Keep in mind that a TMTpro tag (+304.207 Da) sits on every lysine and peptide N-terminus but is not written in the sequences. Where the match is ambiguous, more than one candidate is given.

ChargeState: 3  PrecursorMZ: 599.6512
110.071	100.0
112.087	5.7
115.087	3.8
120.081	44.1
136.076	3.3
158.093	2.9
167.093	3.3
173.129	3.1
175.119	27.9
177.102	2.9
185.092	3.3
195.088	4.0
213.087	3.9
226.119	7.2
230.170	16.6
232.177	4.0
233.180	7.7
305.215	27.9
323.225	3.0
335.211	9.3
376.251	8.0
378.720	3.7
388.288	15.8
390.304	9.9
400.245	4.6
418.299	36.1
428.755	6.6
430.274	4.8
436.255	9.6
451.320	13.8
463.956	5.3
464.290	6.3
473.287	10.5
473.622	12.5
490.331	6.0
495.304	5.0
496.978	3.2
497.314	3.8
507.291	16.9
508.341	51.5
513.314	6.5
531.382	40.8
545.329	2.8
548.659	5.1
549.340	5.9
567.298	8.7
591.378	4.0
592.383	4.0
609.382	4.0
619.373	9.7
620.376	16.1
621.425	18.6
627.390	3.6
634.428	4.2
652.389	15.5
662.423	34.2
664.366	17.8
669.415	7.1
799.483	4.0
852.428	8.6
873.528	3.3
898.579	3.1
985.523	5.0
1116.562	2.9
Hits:
1. MLDMGFEPQIRR [secure]
Error: -4.5 ppm
Bonds covered: 6 of 11
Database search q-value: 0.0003
Neutral mass: 1795.932 Da
Order taken from the database: M4-G5, F6-E7, P8-R11
Annotated peaks: y1 175.119, y5 669.415, y5^2+ 335.211, y9^2+ 567.298, b1 436.255, b2 549.340, b3 664.366, b5 852.428, y1-17 158.093, y5-17 652.389, y8-17 985.523, y9-17 1116.562, int PQIR 495.304, R-17 immonium 112.087, F immonium 120.081, cleaved tag 305.215

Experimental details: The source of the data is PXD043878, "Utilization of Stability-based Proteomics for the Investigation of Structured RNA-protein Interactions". Origin (species): Homo sapiens. Conditions of this sample: strain: LNCaP; material: nuclear lysate. Peptides were generated by digestion with trypsin. The peptide ions were fragmented by HCD; the mass spectrometer was Orbitrap Exploris 480.